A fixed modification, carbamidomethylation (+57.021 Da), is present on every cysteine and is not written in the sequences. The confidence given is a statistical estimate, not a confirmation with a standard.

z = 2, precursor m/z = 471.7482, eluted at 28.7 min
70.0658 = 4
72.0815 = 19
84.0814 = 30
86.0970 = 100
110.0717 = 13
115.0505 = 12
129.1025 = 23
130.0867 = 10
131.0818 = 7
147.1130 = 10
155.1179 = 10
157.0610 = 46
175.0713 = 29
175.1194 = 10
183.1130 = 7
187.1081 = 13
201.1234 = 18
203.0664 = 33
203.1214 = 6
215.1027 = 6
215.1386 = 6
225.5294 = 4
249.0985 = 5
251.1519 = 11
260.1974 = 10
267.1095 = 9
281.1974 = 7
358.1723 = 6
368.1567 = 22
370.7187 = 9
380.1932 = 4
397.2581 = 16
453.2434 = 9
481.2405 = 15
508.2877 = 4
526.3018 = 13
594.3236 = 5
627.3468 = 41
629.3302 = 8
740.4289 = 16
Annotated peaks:
imm. K-NH3: 84.0814
imm. L/I: 86.0970
imm. H: 110.0717
y1-H2O: 129.1025
y1-NH3: 130.0867
y1: 147.1130
a2: 175.0713
b2: 203.0664
int. LT: 215.1386
int. EH-H2O: 249.0985
int. HL: 251.1519
y2: 260.1974
int. EH: 267.1095
int. TEH: 368.1567
y6²⁺: 370.7187
int. EHL: 380.1932
y3: 397.2581
int. LTEH: 481.2405
y4-H2O: 508.2877
y4: 526.3018
y5: 627.3468
y6: 740.4289
ID: SDLTEHLK (0.99)
Modifications: none
Formula: C40H67N11O15
Calculated monoisotopic mass: 941.4818 Da
Backbone bonds with an ion: 6 of 7
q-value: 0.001
Protein: Small ribosomal subunit protein uS15 (rpsO, A0ABY6ICN3)
Residues: 37-44
Species: Streptomyces peucetius
Cleavage: one end was not made by the enzyme
Order not shown by the fragments: S1-D2

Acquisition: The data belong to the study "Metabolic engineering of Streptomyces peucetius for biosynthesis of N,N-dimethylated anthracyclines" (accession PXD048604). The sample material stems from Streptomyces peucetius subsp. caesius. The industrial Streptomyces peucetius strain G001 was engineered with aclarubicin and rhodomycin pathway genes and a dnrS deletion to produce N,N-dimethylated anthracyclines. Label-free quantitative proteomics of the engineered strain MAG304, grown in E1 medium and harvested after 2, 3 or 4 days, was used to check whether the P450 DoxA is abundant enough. Digestion of the proteins employed trypsin. The mass spectrometer used was Q Exactive HF, with HCD as the fragmentation method.